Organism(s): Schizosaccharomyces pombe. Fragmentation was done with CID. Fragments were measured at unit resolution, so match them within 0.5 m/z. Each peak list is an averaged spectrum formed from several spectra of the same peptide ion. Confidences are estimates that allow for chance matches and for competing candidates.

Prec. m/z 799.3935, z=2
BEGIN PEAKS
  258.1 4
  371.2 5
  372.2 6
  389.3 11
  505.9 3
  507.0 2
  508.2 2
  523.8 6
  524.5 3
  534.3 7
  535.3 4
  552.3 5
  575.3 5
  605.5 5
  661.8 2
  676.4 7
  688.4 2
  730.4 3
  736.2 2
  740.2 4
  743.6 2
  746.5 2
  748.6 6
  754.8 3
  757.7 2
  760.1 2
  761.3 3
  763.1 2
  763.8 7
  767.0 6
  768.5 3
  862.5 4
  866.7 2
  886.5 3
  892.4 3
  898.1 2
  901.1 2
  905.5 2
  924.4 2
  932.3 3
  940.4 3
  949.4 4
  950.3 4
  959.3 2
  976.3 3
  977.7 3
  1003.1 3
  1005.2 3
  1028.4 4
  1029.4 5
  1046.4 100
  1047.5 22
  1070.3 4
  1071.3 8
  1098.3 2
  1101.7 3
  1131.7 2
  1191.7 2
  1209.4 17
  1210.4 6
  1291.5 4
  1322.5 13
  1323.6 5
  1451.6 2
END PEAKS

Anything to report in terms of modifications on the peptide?
None to report.

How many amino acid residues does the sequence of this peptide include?
The peptide has 12 residues.

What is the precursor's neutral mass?
Multiplying (m/z − 1.00728) by 2 gives a neutral mass of 1596.772 Da.

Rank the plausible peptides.
QFLYPSWTWQNK [secure]

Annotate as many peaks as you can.
b2-18 = 258.1, y3 or b3 = 389.3, y8^2 = 523.8, b4-18 = 534.3, b4 = 552.3, y4 = 575.3, y10^2 = 661.8, y5 = 676.4, y6 = 862.5, b7-17 = 905.5, y7 = 949.4, y8-17 = 1029.4, y8 = 1046.4, y8+i = 1047.5, y9 or b9 = 1209.4, y10 = 1322.5, y10+i = 1323.6

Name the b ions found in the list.
b4.